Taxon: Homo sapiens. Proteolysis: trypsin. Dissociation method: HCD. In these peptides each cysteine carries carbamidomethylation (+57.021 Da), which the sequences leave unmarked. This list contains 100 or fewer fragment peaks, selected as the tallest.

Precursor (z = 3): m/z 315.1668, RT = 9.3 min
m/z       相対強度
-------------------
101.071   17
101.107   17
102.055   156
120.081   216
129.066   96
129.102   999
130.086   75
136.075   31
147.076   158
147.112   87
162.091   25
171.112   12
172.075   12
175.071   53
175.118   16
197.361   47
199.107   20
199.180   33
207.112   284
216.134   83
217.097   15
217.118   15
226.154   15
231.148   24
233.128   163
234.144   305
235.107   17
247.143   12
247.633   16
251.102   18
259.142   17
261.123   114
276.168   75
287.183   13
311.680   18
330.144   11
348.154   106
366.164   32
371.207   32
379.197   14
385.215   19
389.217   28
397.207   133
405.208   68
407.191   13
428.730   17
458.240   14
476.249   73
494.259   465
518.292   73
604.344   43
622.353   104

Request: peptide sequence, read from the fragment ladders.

The precursor sits at m/z 315.1668 with charge 3+, so the neutral mass is 942.479 Da.

Series: y; read from: C-terminus; start: water plus a proton (19.018):
y1 147.112: +128.094 = K
y2 234.144: +87.032 = S
y3 397.207: +163.063 = Y
y4 494.259: +97.052 = P
y5 622.353: +128.094 = K
Beyond the last y ion, up to the whole peptide (MH+): 321.13 = a gap of unknown composition

Result: [321.13]KPYSK, incomplete where a mass is shown.

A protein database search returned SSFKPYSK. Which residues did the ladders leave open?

Gap 321.13 -> SSF (321.132)
The whole peptide comes to 942.481 Da, against 942.479 measured.

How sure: confident
Explained peaks:
| m/z | ion |
|---|---|
| 101.11 | imm(K) |
| 120.08 | imm(F) |
| 129.10 | y1-H2O |
| 130.09 | y1-NH3 |
| 136.08 | imm(Y) |
| 147.08 | a2 |
| 147.11 | y1 |
| 175.07 | b2 |
| 199.11 | y3++ |
| 207.11 | SF-CO internal |
| 216.13 | y2-H2O |
| 217.10 | SF-H2O internal |
| 217.12 | y2-NH3 |
| 226.15 | KP internal |
| 233.13 | PY-CO internal |
| 234.14 | y2 |
| 235.11 | SF internal |
| 247.63 | y4++ |
| 251.10 | YS internal |
| 261.12 | PY internal |
| 276.17 | FK internal |
| 311.68 | y5++ |
| 330.14 | PYS-H2O internal |
| 348.15 | PYS internal |
| 379.20 | y3-H2O |
| 385.22 | y6++ |
| 389.22 | KPY internal |
| 397.21 | y3 |
| 428.73 | y7++ |
| 476.25 | y4-H2O |
| 494.26 | y4 |
| 604.34 | y5-H2O |
| 622.35 | y5 |